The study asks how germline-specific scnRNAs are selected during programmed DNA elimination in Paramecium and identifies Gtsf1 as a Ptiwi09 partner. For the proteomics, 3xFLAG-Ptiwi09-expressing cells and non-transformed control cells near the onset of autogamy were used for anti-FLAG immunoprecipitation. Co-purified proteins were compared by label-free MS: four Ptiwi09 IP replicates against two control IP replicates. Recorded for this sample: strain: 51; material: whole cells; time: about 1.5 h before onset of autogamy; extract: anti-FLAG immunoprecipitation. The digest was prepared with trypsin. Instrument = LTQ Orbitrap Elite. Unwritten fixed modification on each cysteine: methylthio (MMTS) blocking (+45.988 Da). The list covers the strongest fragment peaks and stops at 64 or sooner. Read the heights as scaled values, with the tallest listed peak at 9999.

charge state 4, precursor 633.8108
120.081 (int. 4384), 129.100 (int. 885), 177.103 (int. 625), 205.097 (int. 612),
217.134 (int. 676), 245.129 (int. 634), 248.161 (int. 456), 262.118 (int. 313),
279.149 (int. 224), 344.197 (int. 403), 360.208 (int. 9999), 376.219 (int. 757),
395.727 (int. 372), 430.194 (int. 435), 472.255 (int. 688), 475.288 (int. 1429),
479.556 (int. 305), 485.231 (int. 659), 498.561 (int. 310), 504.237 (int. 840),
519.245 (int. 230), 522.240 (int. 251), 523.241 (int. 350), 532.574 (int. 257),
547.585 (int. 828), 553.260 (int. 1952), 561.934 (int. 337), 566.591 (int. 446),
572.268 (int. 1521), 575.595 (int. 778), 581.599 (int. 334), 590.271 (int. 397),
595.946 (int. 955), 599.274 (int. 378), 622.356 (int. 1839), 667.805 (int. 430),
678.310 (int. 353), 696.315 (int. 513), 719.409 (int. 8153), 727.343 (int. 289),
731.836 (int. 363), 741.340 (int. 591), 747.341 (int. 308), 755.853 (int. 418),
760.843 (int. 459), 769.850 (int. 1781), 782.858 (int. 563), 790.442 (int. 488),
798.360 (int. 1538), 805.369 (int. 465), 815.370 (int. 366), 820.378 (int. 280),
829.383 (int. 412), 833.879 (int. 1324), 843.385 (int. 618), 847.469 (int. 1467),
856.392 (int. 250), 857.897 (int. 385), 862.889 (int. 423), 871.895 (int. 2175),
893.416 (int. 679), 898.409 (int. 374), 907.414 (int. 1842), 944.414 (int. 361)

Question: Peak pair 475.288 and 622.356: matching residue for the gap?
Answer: The gap is 147.068, which matches phenylalanine (F), residue mass 147.068.

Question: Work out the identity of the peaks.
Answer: y2 +TK (248.161); y3 +Q (376.219); y4 +V (475.288); y5 +F (622.356); y6 +P (719.409); y6^2+ (360.208); y7 +A (790.442); y7^2+ (395.727); y8 +G (847.469); b4 (430.194); b6 +FT (678.310); b7 +H (815.370); b8 +E (944.414); b11^2+ +KDF (667.805); b12^2+ +F (741.340); b13^2+ +G (769.850); b14^2+ +F (843.385); b15^2+ +G (871.895); b15^3+ (581.599); b16^2+ +A (907.414); b13-H2O^2+ (760.843); b15-H2O^2+ (862.889); b16-H2O^2+ (898.409); internal FG-CO (177.103); internal FG (205.097); internal PF-CO (217.134); internal PF (245.129); internal GFG (262.118); internal PFV (344.197); internal PFVQ (472.255); immonium F (120.081)

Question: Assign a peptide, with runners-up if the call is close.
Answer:
#1 KGEDFTHEKDFFGFGAPFVQTK [confident, 99%]

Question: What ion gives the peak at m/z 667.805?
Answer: The m/z 667.805 peak is b11^2+, meaning the first 11 residues (KGEDFTHEKDF), charge 2+.

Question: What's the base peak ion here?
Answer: m/z 360.208 is identified as y6^2+, representing the last 6 residues (PFVQTK), charge 2+.